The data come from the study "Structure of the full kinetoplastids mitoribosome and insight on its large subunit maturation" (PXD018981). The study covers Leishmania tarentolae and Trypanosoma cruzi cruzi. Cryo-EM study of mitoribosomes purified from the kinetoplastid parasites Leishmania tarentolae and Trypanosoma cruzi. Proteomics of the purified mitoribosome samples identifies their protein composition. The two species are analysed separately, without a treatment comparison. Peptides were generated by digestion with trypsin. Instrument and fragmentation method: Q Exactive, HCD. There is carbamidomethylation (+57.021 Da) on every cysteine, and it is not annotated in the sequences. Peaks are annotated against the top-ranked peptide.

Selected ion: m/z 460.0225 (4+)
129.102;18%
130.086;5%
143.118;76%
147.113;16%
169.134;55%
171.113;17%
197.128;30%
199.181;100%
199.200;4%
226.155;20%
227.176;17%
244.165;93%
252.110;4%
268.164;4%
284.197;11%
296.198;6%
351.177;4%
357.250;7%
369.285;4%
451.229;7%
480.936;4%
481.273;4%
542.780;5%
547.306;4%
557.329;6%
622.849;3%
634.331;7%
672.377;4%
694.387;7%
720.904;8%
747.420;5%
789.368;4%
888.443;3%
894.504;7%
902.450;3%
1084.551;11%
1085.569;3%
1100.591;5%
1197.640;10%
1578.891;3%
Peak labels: 147.11 -> y1+, 244.17 -> y2+, 357.25 -> y3+, 557.33 -> y5+, 694.39 -> y6+, 894.50 -> y8+, 672.38 -> y12++, 720.90 -> y13++, 480.94 -> y13+++, 227.18 -> b2+, 284.20 -> b3+, 129.10 -> y1-H2O+, 130.09 -> y1-NH3+, 226.16 -> y2-H2O+, 199.18 -> a2+, 143.12 -> LG-CO internal, 169.13 -> PV-CO internal, 171.11 -> LG internal, 197.13 -> PV internal, 252.11 -> NH internal, 268.16 -> GLP internal, 296.20 -> PVV internal, 351.18 -> VNH internal, 451.23 -> IHAE internal, 634.33 -> PVVNHS internal, 481.27 -> y13+++ 13C
Putative peptide: LLGLPVVNHSIHAEIPK
Conf.: 99%
Monoisotopic mass: 1836.0622 Da
Protein: Ribosomal protein L9 domain-containing protein (LtaPh_0802300, A0A640K9C0)
Order not fixed by the main ion series: V6-H9, S10-I11, A13-E14